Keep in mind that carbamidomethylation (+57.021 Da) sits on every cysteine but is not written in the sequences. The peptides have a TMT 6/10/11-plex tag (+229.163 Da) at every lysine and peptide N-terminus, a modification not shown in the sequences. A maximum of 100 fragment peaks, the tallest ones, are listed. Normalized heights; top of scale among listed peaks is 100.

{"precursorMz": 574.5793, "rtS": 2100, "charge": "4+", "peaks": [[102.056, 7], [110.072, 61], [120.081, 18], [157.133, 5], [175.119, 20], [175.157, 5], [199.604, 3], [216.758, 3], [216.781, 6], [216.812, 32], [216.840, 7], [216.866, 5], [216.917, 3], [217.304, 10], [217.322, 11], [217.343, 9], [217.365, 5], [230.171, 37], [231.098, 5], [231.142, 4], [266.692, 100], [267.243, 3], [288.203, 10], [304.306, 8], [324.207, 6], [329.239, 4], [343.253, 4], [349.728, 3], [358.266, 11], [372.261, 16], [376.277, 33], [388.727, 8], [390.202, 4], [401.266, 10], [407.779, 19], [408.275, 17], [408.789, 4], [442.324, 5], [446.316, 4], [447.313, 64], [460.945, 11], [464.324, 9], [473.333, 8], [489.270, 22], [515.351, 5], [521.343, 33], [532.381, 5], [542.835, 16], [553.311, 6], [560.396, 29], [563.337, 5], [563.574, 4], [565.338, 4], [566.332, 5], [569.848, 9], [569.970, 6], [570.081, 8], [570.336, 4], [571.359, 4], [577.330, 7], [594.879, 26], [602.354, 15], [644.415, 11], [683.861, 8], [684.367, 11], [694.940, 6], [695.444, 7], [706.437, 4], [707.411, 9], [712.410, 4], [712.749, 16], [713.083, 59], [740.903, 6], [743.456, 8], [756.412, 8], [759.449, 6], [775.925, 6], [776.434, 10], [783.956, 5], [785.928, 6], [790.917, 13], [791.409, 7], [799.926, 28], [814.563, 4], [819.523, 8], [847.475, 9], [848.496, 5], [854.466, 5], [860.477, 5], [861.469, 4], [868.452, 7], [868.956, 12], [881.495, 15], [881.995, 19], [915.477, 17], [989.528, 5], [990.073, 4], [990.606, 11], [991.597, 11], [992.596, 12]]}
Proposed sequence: CVIPTDTRPELSHLAK
Confidence: very strong
Modified residues: only the fixed ones | Chemical formula: C95[13C]8H173N25[15N]2O29S | Calculated mass: 2294.2822 Da | Explained intensity: 33% | Bond coverage: 9 of 15 | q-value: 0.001 | Organism: Rattus norvegicus | Order not fixed by the main ion series: P4-D6, T7-L11
Fragment annotation: 102.06 E immonium | 110.07 H immonium | 230.17 whole tag | 358.27 y1-18 | 376.28 y1 | 390.20 b1 | 447.31 y2 | 460.95 y10^3+ | 489.27 b2 | 560.40 y3 | 570.08 p-18^4+ | 570.34 p-18^4+ isotope | 602.35 b3 | 756.41 b11^2+ | 790.92 b12-18^2+ | 791.41 b12-17^2+ | 799.93 b12^2+ | 847.48 y13^2+ | 868.45 b13^2+ | 868.96 b13^2+ isotope | 915.48 b6

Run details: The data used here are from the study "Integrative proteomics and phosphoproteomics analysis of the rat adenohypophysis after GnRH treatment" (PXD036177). The analysed material came from Rattus norvegicus. The sample: material: adenohypophysis; multiplexed conditions: negative control and GnRH (gonadorelin) treated. The enzyme used for digestion was trypsin. Recorded with HCD fragmentation (instrument: Q Exactive HF).